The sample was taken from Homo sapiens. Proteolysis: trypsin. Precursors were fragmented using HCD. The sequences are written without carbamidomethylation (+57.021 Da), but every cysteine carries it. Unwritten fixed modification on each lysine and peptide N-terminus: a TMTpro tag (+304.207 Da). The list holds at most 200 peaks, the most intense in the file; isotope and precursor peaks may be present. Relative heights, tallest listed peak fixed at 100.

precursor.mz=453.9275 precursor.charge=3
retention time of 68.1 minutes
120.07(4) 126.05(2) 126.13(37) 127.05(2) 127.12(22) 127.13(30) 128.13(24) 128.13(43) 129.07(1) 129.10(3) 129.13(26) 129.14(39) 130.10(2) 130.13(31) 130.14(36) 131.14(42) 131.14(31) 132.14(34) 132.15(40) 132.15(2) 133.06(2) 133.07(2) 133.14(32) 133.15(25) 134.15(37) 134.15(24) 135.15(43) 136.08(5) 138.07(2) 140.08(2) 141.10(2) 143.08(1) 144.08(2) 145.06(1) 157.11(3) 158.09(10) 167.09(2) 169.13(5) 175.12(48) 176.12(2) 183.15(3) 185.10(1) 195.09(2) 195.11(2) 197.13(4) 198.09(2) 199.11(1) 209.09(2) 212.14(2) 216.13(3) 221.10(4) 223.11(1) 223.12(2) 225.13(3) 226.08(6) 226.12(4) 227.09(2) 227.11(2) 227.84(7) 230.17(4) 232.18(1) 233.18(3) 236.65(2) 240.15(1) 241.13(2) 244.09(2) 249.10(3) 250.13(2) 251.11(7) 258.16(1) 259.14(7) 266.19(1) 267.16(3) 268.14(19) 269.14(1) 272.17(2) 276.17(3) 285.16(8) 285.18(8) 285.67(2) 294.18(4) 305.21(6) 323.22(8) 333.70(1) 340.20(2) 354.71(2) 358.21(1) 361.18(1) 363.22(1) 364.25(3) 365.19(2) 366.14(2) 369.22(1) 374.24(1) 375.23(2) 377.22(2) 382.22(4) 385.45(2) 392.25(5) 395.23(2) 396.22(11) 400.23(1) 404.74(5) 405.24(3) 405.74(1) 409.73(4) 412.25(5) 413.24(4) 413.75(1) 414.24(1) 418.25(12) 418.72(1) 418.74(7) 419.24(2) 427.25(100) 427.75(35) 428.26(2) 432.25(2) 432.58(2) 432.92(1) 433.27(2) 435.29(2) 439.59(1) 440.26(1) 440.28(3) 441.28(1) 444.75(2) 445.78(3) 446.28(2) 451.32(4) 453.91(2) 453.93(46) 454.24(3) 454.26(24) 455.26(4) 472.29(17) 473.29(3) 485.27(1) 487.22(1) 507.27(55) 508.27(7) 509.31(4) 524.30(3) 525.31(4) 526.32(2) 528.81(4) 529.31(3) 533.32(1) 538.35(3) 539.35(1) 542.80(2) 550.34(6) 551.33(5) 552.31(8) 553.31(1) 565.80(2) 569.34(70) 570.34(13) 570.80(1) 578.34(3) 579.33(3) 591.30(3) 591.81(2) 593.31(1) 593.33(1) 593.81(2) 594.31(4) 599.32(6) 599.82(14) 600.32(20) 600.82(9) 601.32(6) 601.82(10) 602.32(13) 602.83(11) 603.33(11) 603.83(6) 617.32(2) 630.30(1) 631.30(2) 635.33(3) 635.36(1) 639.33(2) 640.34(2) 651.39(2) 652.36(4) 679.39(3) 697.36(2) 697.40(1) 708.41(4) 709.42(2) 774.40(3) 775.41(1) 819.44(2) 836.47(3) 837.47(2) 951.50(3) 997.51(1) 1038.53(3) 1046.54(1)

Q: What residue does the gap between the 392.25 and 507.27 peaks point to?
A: For a gap of 115.02, the match is aspartate (D), with residue mass 115.03.

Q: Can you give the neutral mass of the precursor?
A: Neutral mass = 3 × (m/z − 1.00728) = 1358.761 Da.

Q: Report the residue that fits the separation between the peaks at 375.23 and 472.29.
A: Difference 97.06, in line with proline (P) (residue mass 97.05).

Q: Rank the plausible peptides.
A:
1. SDQRPPVTR (prob. 0.99)

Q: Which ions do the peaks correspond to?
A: reporter 126.13; reporter 127.12; reporter 127.13; reporter 128.13; reporter 128.13; reporter 129.13; reporter 129.14; reporter 130.13; reporter 130.14; reporter 131.14; reporter 131.14; reporter 132.14; reporter 132.15; reporter 132.15; reporter 133.14; reporter 133.15; reporter 134.15; reporter 134.15; reporter 135.15; y1-H2O 157.11; y1-NH3 158.09; int(PV-CO) 169.13; y1 175.12; y1 isotope 176.12; int(PP) 195.11; int(PV) 197.13; y4++ 236.65; int(DQ) 244.09; y2-H2O 258.16; y2-NH3 259.14; y2 276.17; int(QR) 285.16; y5++ 285.18; y5++ isotope 285.67; int(PPV) 294.18; cleaved tag 305.21; y6-NH3++ 354.71; y3-NH3 358.21; y6++ 363.22; a1 364.25; y3 375.23; b1 392.25; int(PPVT) 395.23; b4++ 396.22; y7-H2O++ 418.25; y7-NH3++ 418.74; y7-NH3++ isotope 419.24; y7++ 427.25; y7++ isotope 427.75; y7++ 2nd isotope 428.26; b5++ 444.75; precursor+++ 453.93; precursor+++ isotope 454.26; y4 472.29; y4 isotope 473.29; b2 507.27; b2 isotope 508.27; b7++ 542.80; y5-H2O 551.33; y5-NH3 552.31; y5-NH3 isotope 553.31; y5 569.34; y5 isotope 570.34; b8++ 593.33; b3-H2O 617.32; b3 635.33; y6-NH3 708.41; y6-NH3 isotope 709.42; b4-NH3 774.40; b4-NH3 isotope 775.41; y7-NH3 836.47; y7-NH3 isotope 837.47; y8-NH3 951.50

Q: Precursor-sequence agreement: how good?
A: The calculated m/z equals 453.9270; accordingly, the error equals +1.2 ppm.